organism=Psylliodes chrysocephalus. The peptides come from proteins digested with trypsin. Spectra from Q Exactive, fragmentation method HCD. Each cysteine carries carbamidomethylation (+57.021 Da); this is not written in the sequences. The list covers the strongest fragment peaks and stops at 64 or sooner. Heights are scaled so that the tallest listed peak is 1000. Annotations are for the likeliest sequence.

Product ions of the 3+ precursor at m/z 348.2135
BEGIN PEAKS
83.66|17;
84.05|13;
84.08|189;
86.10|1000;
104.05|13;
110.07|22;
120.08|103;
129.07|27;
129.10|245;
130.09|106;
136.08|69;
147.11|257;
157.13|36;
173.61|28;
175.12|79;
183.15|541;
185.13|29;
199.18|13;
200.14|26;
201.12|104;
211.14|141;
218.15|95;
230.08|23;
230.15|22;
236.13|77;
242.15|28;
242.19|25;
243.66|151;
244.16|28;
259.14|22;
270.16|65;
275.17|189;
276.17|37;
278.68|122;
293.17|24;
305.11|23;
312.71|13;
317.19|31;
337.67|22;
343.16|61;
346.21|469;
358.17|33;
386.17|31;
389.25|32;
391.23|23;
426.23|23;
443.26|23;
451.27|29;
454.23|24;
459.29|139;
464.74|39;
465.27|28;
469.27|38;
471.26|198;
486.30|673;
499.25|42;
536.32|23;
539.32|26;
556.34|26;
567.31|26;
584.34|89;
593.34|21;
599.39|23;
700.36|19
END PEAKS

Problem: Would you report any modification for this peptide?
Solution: The answer is no.

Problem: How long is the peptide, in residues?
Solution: It has 9 residues.

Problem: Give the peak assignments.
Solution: y1 at 147.11; y2 at 218.15; y3 at 346.21; y3²⁺ at 173.61; y4 at 459.29; y4²⁺ at 230.15; b2 at 242.19; b5 at 584.34; y1-H2O at 129.10; y1-NH3 at 130.09; y2-H2O at 200.14; y2-NH3 at 201.12; b5-NH3 at 567.31; a5 at 556.34; int. LND at 343.16; imm(Q-NH3) at 84.05; imm(K-NH3) at 84.08; imm(L/I) at 86.10

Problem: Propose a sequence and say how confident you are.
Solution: KILNDLQAK
Match confidence: near certain
Competing matches: none in contention

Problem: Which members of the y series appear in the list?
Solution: y1, y2, y3 and y4.

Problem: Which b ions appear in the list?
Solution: b2 and b5.